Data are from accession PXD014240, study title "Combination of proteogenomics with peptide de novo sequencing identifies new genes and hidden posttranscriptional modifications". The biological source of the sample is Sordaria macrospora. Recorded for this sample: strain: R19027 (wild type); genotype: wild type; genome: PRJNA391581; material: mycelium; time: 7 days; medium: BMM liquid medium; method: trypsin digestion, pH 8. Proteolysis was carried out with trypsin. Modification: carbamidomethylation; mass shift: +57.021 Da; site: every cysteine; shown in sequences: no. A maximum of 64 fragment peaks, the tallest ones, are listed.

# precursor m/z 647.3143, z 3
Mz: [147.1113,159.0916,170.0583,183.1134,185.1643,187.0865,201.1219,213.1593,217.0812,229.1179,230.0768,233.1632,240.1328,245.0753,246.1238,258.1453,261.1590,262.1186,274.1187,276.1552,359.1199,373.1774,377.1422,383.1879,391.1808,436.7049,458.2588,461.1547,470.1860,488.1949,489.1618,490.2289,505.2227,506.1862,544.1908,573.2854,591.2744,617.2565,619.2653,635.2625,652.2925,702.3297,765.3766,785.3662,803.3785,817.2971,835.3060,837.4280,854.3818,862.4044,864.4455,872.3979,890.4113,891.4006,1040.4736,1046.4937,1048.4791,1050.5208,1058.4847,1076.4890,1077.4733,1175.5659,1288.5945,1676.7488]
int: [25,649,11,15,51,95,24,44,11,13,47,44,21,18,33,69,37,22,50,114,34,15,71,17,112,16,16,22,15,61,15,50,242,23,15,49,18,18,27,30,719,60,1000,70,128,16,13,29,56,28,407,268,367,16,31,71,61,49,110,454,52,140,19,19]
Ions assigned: 147.11 y1; 276.16 y2; 391.18 y3; 505.22 y4; 652.29 y5; 765.38 y6; 383.19 y6++; 864.45 y7; 1050.52 y8; 458.26 b4; 573.29 b5; 702.33 b6; 803.38 b7; 890.41 b8; 1076.49 b9; 1175.57 b10; 258.15 y2-H2O; 373.18 y3-H2O; 187.09 y3-H2O++; 488.19 y4-NH3; 635.26 y5-NH3; 785.37 b7-H2O; 872.40 b8-H2O; 436.70 b8-H2O++; 1058.48 b9-H2O; 183.11 internal LS-H2O; 185.16 internal VL-CO; 201.12 internal LS; 213.16 internal VL; 217.08 internal SE; 230.08 internal ND; 233.16 internal LF-CO; 245.08 internal ED; 246.12 internal SW-CO; 261.16 internal LF; 262.12 internal FN; 274.12 internal SW; 359.12 internal NDE; 377.14 internal FND; 490.23 internal LFND; 506.19 internal FNDE; 159.09 immonium W
Matches:
1. KLSEDETSWVLFNDEK [0.99]
Modified residues: none
Elemental formula: C86H130N20O31
Share of listed intensity explained: 91%
Bond coverage: 12 of 15
From protein: Ubiquitin carboxyl-terminal hydrolase (SMACR_09023, A0A8S8ZXH7)
Taxon: Sordaria macrospora
Measured neutral mass: 1938.921 Da